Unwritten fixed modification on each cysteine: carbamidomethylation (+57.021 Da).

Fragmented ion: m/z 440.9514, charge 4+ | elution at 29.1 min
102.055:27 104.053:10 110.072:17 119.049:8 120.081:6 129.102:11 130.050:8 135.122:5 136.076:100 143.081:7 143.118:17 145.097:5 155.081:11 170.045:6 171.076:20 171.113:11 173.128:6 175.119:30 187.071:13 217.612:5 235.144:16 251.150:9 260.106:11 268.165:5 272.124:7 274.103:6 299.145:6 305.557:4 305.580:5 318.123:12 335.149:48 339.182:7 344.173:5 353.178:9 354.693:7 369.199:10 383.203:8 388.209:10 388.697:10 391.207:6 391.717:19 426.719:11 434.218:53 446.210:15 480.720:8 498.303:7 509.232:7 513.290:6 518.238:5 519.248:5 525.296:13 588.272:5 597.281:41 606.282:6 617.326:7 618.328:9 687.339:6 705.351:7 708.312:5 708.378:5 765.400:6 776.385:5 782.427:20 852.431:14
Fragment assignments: 102.055 (imm. E); 104.053 (imm. M); 110.072 (imm. H); 136.076 (imm. Y); 143.118 (VA-CO internal); 171.113 (VA internal); 175.119 (y1); 187.071 (AD internal); 217.612 (y3^2); 251.150 (b2); 260.106 (VC internal); 274.103 (ADS internal); 299.145 (y4^2); 318.123 (y2-NH3); 335.149 (y2); 344.173 (b6-H2O^2); 353.178 (b6^2); 388.209 (b3); 388.697 (b7^2); 434.218 (y3); 446.210 (b8^2); 480.720 (b9-H2O^2); 509.232 (b10-H2O^2); 518.238 (b10^2); 519.248 (b4); 588.272 (b5-H2O); 597.281 (y4); 606.282 (b5); 687.339 (b6-H2O); 705.351 (b6); 708.312 (y5-H2O); 776.385 (b7)
Ranking:
1. LHHMSVADSGEYVCR, probability 99%
Modified residues: only the fixed ones | Molecular formula: C73H113N23O24S2 | Calculated mass: 1759.7770 Da | Mass error: -0.3 ppm | Bond coverage: 12 of 14 | Protein: Basement membrane-specific heparan sulfate proteoglycan core protein (Hspg2, Q05793) | Location: 2008-2022 | Organism: Mus musculus | Residues whose order the peaks leave open: L1-H2, S9-G10

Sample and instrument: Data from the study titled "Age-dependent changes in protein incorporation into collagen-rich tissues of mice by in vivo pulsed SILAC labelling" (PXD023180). The sample was prepared from Mus musculus. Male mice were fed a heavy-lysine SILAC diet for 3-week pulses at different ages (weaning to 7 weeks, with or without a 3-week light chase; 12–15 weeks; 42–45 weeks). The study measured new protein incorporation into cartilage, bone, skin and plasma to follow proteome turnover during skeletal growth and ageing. Experimental condition: treatment: pulsed SILAC heavy lysine diet. The peptides result from digestion with trypsin. For these spectra the fragmentation method was HCD.